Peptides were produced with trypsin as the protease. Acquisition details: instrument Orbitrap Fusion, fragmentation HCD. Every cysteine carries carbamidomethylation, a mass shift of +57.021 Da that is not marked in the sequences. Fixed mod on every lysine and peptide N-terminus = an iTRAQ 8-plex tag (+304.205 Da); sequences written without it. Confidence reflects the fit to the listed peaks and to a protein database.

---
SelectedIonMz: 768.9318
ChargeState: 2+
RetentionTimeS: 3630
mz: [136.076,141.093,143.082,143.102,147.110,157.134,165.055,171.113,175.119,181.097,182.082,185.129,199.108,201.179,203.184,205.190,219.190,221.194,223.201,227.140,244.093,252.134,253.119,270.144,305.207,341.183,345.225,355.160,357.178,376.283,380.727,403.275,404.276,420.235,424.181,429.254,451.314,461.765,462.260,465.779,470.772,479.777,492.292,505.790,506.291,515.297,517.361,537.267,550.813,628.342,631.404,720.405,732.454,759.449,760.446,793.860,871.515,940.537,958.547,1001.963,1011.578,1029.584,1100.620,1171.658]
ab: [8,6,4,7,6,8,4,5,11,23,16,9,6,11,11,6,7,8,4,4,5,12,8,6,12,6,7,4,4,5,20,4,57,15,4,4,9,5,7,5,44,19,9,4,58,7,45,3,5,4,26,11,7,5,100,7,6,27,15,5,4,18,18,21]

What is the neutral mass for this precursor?
By the relation M = (m/z − 1.00728) × 2, M is 1535.849 Da.

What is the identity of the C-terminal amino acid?
Y, that is, tyrosine.

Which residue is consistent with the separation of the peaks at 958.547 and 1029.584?
A difference of 71.037 is observed; it matches alanine (A), residue mass 71.037.

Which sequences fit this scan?
VINEPTAAALAY
P(correct): 0.99
Close rivals: nothing close

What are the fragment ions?
182.08 is y1 | 253.12 is y2 | 404.28 is b1 | 517.36 is b2 | 631.40 is b3 | 760.45 is b4 | 958.55 is b6 | 1029.58 is b7 | 1100.62 is b8 | 1171.66 is b9 | 940.54 is b6-18 | 1011.58 is b7-18 | 376.28 is a1 | 732.45 is a4 | 143.08 is int(AA) | 157.13 is int(AL-28) | 171.11 is int(PT-28) | 181.10 is int(PT-18) | 185.13 is int(AL) | 199.11 is int(PT) | 244.09 is int(NE) | 252.13 is int(PTA-18) | 270.14 is int(PTA) | 341.18 is int(PTAA) | 357.18 is int(INE) | 136.08 is Y immonium